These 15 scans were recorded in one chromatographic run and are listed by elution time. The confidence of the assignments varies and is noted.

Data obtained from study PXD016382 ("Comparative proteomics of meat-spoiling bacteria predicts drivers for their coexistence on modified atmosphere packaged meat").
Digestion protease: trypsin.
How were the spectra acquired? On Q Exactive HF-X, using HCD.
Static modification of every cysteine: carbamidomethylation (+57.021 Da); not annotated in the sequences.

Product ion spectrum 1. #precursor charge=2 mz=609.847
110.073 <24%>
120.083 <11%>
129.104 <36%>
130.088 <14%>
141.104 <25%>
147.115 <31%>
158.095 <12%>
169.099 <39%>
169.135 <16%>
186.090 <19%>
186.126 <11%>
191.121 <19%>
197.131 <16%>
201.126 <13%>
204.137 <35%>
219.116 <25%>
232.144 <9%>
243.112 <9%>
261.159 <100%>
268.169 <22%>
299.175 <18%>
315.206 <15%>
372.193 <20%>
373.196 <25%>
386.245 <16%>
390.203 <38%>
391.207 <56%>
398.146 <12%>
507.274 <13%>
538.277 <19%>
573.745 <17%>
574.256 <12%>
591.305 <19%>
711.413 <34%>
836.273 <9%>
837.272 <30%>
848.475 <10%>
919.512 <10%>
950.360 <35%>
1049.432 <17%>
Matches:
1. NALAHPLDAPAK at M+1 (0.99)
PTMs: none | Elemental formula: C54H88N16O16 | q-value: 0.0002
Peak identities: imm H = 110.07, y1-H2O = 129.10, y1-NH3 = 130.09, y1 = 147.12, a2 = 158.10, b2 = 186.09, y2-NH3 = 201.13, b3 = 299.18, y3 = 315.21, y4 = 386.25, b5 = 507.27, y7 = 711.41, y8 = 848.48, y9 = 919.51

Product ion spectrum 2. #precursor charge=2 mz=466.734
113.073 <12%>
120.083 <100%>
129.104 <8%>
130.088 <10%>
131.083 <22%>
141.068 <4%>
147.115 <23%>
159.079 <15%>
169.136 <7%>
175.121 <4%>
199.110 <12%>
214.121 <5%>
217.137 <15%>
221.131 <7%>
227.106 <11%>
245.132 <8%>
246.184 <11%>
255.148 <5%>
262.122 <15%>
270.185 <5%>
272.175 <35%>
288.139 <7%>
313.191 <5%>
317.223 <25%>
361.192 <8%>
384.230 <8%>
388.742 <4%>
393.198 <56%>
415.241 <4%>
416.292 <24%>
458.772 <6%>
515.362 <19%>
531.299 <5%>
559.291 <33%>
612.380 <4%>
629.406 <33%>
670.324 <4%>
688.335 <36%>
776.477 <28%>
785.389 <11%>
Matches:
1. FPEGTEPR (0.99)
PTMs: none | Elemental formula: C41H61N11O14 | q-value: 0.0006
Peak identities: imm F = 120.08, int. GT-CO = 131.08, int. GT-H2O = 141.07, int. GT = 159.08, y1 = 175.12, int. PE-CO = 199.11, a2 = 217.14, int. PE = 227.11, b2 = 245.13, y2-NH3 = 255.15, y2 = 272.18, y7++ = 393.20, y5 = 559.29, y6-H2O = 670.32, y6 = 688.34, y7 = 785.39

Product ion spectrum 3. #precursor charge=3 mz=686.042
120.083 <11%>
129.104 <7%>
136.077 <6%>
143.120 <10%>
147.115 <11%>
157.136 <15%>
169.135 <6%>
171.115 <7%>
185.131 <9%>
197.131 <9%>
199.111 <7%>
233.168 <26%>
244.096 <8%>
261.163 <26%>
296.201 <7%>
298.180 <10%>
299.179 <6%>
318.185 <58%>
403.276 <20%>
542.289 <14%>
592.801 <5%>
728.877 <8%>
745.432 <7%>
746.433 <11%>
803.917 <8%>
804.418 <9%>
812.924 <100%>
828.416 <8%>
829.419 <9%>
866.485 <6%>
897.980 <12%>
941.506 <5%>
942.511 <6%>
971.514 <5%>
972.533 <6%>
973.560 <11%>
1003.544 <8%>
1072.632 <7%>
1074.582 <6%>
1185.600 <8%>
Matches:
1. IFGIPASGTHAHSLVQTYR at M+1 (0.90)
PTMs: none | Elemental formula: C93H143N27O26 | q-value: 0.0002
Peak identities: imm F = 120.08, imm Y = 136.08, int. GI-CO = 143.12, int. GI = 171.12, a2 = 233.17, b2 = 261.16, b3 = 318.19, y13++ = 728.88, y15-H2O++ = 803.92, y15-NH3++ = 804.42, y15++ = 812.92, y7 = 866.49, y17++ = 897.98, y18++ = 971.51, y8 = 1003.54, y9 = 1074.58

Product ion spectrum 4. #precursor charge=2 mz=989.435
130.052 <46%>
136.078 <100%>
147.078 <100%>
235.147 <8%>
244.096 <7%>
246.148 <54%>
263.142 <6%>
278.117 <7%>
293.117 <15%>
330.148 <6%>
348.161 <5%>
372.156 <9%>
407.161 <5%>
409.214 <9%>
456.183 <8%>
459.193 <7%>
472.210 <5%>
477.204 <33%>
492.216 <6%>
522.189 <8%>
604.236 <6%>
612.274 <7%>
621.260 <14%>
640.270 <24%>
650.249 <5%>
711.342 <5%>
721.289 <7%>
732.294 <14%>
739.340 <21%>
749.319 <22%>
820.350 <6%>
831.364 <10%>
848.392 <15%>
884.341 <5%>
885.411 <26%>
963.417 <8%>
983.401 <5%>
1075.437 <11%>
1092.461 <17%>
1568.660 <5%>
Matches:
1. VDYNEQVDEPSYEYVQ at M+1 (0.99)
PTMs: none | Elemental formula: C87H121N19O34 | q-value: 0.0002
Peak identities: y1-NH3 = 130.05, imm Y = 136.08, y1 = 147.08, int. YV-CO = 235.15, int. NE = 244.10, y2 = 246.15, int. YV = 263.14, int. YN = 278.12, int. YE = 293.12, int. PSY-H2O = 330.15, int. PSY = 348.16, int. NEQ = 372.16, int. YNE = 407.16, y3 = 409.21, int. YEY = 456.18, int. EQVD = 472.21, int. EPSY = 477.20, b4 = 492.22, int. DYNE = 522.19, b5-NH3 = 604.24, b5 = 621.26, int. PSYEY = 640.27, b6-NH3 = 732.29, int. PSYEYV = 739.34, b6 = 749.32, b7-NH3 = 831.36, b7 = 848.39, y7 = 885.41, b8 = 963.42, b9-NH3 = 1075.44, b9 = 1092.46, b13 = 1568.66

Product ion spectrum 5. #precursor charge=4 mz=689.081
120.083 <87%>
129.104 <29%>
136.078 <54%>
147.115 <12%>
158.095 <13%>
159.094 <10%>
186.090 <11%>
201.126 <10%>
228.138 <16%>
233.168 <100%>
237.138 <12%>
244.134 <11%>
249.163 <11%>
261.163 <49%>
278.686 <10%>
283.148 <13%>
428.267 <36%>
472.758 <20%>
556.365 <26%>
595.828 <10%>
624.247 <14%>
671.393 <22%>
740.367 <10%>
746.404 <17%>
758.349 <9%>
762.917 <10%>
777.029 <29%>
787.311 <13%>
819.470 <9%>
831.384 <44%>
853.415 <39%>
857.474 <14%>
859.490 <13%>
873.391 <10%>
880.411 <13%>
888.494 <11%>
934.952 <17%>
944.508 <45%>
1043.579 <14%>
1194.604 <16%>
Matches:
1. LFYGCDKYPECEFVSWDKPVGR at M+1 (0.50)
2. IFYGCDKYPECEFVSWDKPVGR at M+1 (0.50)
Mass alone cannot separate the I and L versions.
Peak identities (best match): imm F = 120.08, imm Y = 136.08, y1-NH3 = 158.10, imm W = 159.09, a2 = 233.17, int. DK = 244.13, b2 = 261.16, y5++ = 278.69, y4 = 428.27, y8++ = 472.76, y5 = 556.37, y10++ = 595.83, y6 = 671.39, y12++ = 740.37, y19+++ = 777.03, y20+++ = 831.38, y14++ = 853.42, y7 = 857.47, y21+++ = 880.41, y15++ = 934.95, y8 = 944.51, y9 = 1043.58

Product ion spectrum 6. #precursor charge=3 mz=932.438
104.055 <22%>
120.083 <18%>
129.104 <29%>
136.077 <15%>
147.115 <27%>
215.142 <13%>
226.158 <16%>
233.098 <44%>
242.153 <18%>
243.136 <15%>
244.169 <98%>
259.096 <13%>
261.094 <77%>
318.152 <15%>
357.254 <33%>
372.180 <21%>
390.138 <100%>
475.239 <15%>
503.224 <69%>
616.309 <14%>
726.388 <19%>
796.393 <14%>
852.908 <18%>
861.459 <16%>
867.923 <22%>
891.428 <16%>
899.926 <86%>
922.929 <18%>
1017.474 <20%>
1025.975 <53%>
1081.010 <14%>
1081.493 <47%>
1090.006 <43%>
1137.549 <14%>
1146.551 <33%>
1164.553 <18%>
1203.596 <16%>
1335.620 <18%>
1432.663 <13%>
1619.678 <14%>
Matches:
1. MEELIQWCIQQTEEDQNEQSKK at M+1 (0.90)
PTMs: only the fixed ones | Elemental formula: C116H184N32O44S2 | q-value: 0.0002
Peak identities: imm M = 104.06, y1-H2O = 129.10, y1 = 147.12, int. EL-CO = 215.14, a2 = 233.10, int. IQ = 242.15, int. EL = 243.14, int. EE = 259.10, b2 = 261.09, int. EEL = 372.18, b3 = 390.14, b4 = 503.22, b5 = 616.31, y7 = 861.46, y16++ = 1025.98, y17-NH3++ = 1081.49, y17++ = 1090.01, y18-H2O++ = 1137.55, y18++ = 1146.55, y11 = 1335.62

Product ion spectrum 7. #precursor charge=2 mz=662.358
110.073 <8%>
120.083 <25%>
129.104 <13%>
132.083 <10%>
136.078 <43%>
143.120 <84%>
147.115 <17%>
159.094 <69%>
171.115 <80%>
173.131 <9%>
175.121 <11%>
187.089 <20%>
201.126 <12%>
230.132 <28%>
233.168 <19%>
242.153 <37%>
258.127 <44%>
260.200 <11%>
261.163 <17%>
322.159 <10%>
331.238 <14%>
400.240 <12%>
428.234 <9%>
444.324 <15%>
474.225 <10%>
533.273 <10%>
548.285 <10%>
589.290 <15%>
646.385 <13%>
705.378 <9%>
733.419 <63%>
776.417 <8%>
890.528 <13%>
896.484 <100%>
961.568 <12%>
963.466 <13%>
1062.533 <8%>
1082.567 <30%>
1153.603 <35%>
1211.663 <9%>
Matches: unidentified

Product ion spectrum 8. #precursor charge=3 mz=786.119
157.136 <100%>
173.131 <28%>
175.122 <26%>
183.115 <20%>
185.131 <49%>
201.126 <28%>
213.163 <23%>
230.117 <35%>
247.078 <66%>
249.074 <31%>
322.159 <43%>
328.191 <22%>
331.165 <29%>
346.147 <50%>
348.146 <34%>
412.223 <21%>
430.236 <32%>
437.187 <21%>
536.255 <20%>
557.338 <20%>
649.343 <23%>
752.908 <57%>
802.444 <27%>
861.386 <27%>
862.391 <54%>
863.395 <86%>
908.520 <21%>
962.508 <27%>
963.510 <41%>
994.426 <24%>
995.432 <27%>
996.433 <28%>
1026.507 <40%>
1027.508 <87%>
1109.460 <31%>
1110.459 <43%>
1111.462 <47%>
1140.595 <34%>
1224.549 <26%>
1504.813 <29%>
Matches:
1. AIEGGILVVPTTDKEYLPAIEK (0.90)
PTMs: none | Elemental formula: C108H178N24O34 | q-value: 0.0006
Peak identities: a2 = 157.14, b2 = 185.13, y5 = 557.34, y13++ = 752.91, y14++ = 802.44, y16++ = 908.52, y13 = 1504.81

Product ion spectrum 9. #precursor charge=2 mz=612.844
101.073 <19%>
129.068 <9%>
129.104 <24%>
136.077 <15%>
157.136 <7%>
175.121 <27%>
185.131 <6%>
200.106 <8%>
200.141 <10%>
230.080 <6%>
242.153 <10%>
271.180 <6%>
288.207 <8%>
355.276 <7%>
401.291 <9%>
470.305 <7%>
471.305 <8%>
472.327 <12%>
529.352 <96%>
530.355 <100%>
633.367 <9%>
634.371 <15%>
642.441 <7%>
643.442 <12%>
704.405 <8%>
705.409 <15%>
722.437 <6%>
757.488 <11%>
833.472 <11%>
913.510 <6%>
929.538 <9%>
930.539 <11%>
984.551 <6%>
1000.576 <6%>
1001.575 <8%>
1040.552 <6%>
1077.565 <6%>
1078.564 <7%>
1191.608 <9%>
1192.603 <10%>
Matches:
1. IADSFVAFINK (0.30)
Peak identities: y1-H2O = 129.10, a2 = 157.14, b2 = 185.13, y9 = 1040.55, b10 = 1078.56

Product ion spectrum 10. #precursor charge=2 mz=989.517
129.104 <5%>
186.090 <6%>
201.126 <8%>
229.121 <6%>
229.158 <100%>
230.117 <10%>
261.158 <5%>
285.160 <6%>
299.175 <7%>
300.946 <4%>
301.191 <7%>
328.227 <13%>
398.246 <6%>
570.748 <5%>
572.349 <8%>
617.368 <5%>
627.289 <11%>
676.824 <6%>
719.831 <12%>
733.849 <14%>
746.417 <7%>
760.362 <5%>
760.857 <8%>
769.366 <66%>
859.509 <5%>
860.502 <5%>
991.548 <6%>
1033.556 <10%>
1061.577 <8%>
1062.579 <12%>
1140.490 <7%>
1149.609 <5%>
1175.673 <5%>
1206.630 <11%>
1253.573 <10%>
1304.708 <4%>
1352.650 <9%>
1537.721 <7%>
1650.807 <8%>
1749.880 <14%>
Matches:
1. VEGMEAHGNSQIVNAIVPL (0.90)
PTMs: none | Elemental formula: C85H140N24O28S | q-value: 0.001
Peak identities: int. NA = 186.09, a2 = 201.13, b2 = 229.12, y2 = 229.16, int. VNA = 285.16, int. NAI = 299.18, y3 = 328.23, int. IVNA = 398.25, b11++ = 570.75, b12++ = 627.29, b13++ = 676.82, b14++ = 733.85, b15-H2O++ = 760.36, b15-NH3++ = 760.86, b15++ = 769.37, b11 = 1140.49, b12 = 1253.57, b13 = 1352.65, b15 = 1537.72, b16 = 1650.81, b17 = 1749.88

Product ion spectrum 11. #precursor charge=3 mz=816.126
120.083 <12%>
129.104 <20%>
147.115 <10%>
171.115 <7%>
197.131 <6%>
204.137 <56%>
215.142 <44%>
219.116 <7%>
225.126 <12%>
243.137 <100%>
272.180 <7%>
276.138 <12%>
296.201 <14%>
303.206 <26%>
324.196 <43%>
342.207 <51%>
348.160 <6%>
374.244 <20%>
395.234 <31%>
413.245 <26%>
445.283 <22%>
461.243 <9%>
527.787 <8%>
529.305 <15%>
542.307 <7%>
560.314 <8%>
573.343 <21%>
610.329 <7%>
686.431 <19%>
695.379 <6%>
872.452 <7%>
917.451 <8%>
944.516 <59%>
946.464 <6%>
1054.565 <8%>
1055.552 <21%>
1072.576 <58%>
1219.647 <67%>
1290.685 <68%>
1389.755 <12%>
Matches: not identified

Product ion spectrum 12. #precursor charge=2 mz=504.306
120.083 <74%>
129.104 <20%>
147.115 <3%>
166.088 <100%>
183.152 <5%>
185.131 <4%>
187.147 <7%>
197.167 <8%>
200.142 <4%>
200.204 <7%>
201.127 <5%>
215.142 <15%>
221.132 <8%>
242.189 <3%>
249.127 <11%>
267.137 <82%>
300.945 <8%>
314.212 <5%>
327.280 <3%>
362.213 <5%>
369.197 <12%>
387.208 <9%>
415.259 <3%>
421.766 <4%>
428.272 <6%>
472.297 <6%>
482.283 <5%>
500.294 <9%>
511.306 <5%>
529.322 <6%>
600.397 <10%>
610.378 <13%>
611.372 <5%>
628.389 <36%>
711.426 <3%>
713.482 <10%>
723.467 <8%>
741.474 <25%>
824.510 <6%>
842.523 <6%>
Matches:
1. KIWTVITF (0.70)
2. KIWTVLTF (0.30)
Mass alone cannot separate the I and L versions.
Peak identities (best match): imm F = 120.08, y1 = 166.09, int. IT-CO = 187.15, int. TV = 201.13, int. IT = 215.14, b2 = 242.19, y2-H2O = 249.13, y2 = 267.14, int. TVI = 314.21, y3-H2O = 362.21, int. WTV-H2O = 369.20, int. WTV = 387.21, int. TVIT = 415.26, b7++ = 421.77, b3 = 428.27, int. IWTV = 500.29, b4-H2O = 511.31, b4 = 529.32, a5 = 600.40, b5-H2O = 610.38, b5 = 628.39, a6 = 713.48, b6-H2O = 723.47, b6 = 741.47, b7-H2O = 824.51, b7 = 842.52

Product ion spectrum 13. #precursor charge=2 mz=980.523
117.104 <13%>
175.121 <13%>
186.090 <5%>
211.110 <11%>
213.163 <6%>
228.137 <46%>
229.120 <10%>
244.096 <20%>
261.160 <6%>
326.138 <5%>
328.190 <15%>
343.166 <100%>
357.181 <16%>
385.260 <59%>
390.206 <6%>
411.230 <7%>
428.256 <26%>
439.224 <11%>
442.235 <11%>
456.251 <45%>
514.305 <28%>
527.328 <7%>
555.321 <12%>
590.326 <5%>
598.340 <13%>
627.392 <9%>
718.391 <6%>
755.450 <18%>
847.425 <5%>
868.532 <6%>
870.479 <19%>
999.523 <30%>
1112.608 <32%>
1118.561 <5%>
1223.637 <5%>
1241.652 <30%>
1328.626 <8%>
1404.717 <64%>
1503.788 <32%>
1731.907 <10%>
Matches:
1. VQDIVYELEDQIEPLR at M+1 (0.99)
PTMs: none | Elemental formula: C87H139N21O30 | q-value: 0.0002
Peak identities: y1 = 175.12, b2-NH3 = 211.11, int. IV = 213.16, b2 = 228.14, int. DI = 229.12, int. QD = 244.10, b3-NH3 = 326.14, int. DIV = 328.19, b3 = 343.17, int. QDI = 357.18, y3 = 385.26, a4 = 428.26, b4-NH3 = 439.22, b4 = 456.25, y4 = 514.31, a5 = 527.33, b5 = 555.32, y5 = 627.39, b6 = 718.39, y6 = 755.45, b7 = 847.43, y7 = 870.48, y8 = 999.52, y9 = 1112.61, y10-H2O = 1223.64, y10 = 1241.65, y11 = 1404.72, y12 = 1503.79, y14 = 1731.91

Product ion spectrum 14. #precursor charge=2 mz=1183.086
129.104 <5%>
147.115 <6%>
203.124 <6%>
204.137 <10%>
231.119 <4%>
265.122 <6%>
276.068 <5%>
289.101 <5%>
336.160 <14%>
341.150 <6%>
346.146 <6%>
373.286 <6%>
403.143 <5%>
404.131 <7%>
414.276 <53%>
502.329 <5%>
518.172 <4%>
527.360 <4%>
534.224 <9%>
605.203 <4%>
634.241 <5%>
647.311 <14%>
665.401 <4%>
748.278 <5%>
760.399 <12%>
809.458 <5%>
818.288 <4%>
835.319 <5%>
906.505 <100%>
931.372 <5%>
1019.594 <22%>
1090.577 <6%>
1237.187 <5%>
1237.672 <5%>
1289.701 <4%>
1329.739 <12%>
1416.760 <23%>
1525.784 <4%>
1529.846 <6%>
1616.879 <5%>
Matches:
1. MVDCQNSLSFYLPGSYELIK at M+1 (0.99)
PTMs: only the fixed ones | Elemental formula: C106H162N24O33S2 | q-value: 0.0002
Peak identities: y1-H2O = 129.10, y1 = 147.12, a2 = 203.12, b2 = 231.12, int. DC = 276.07, int. CQ = 289.10, b3 = 346.15, y3 = 373.29, int. CQN = 403.14, int. DCQ = 404.13, y4 = 502.33, int. DCQN = 518.17, int. PGSYE = 534.22, b5 = 634.24, int. PGSYEL = 647.31, y5 = 665.40, b6 = 748.28, y7 = 809.46, b7-NH3 = 818.29, b7 = 835.32, y8 = 906.51, b8-NH3 = 931.37, y9 = 1019.59, y11 = 1329.74, y12 = 1416.76, y13 = 1529.85, y14 = 1616.88

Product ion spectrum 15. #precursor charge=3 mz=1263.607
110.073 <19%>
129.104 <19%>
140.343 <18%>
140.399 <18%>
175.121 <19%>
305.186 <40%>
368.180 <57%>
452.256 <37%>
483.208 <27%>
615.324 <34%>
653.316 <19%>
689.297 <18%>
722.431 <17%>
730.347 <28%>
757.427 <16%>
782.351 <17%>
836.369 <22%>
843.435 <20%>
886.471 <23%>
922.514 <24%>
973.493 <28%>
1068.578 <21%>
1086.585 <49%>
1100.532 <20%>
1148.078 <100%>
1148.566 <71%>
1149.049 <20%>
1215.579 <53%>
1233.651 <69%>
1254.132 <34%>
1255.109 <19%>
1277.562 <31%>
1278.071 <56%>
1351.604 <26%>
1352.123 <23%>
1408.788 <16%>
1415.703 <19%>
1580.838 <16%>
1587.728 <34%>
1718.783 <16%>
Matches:
1. IKDTEGLESIFPDYGQQFMGDSIDQELDYFGTK at M+2 (0.70)
2. IKDTEGLESIFPDYGQQ(+0.98)FMGDSIDQELDYFGTK at M+1 (0.10)
3. IKDTEGLESIFPDYGQ(+0.98)QFMGDSIDQELDYFGTK at M+1 (0.10)
The extra dalton could be deamidation or an isotope peak.
Peak identities (best match): y1-H2O = 129.10, y3 = 305.19, y4 = 452.26, y5 = 615.32, int. PDYGQQ = 689.30, y6 = 730.35, b7 = 757.43, y7 = 843.44, b8 = 886.47, b9 = 973.49, b10-H2O = 1068.58, b10 = 1086.59, y9 = 1100.53, y10 = 1215.58, b11 = 1233.65, y22++ = 1277.56, y22++ iso1 = 1278.07, y12 = 1415.70, y14 = 1587.73, y15 = 1718.78